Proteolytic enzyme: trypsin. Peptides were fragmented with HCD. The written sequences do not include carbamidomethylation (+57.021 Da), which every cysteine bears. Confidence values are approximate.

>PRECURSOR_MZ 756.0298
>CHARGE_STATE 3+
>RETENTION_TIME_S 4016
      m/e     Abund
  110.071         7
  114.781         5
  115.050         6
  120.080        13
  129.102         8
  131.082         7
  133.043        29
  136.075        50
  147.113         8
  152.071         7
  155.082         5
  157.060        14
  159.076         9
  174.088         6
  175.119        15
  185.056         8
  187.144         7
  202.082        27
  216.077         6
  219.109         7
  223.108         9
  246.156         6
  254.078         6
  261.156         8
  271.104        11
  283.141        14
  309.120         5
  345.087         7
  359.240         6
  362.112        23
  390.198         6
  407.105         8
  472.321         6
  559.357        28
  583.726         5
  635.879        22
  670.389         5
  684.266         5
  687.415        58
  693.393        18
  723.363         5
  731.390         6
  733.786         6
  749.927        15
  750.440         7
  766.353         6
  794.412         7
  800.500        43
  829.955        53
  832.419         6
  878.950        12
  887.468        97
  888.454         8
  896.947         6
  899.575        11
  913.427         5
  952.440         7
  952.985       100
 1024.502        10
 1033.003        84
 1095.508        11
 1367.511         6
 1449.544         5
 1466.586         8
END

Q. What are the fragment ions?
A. 952.985 [y16 2+], 887.468 [y15 2+], 1033.003 [y17 2+], 687.415 [y6], 829.955 [y14 2+], 800.500 [y7], 133.043 [imm. C(cam)], 559.357 [y5], 202.082 [b2], 362.112 [b3], 635.879 [y11 2+], 693.393 [y12 2+], 175.119 [y1], 878.950 [y15-NH3 2+], 899.575 [y8], 1024.502 [y17-NH3 2+], 185.056 [b2-NH3], 407.105 [int(CMD)], 1466.586 [b12], 345.087 [b3-NH3], 472.321 [y4], 1367.511 [b11], 246.156 [y2], 733.786 [b12 2+], 174.088 [a2], 359.240 [y3], 684.266 [b11 2+], 1449.544 [b12-NH3], 670.389 [y6-NH3]

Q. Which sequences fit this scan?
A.
  SNCMDCLDRTNVIQSLLAR - firm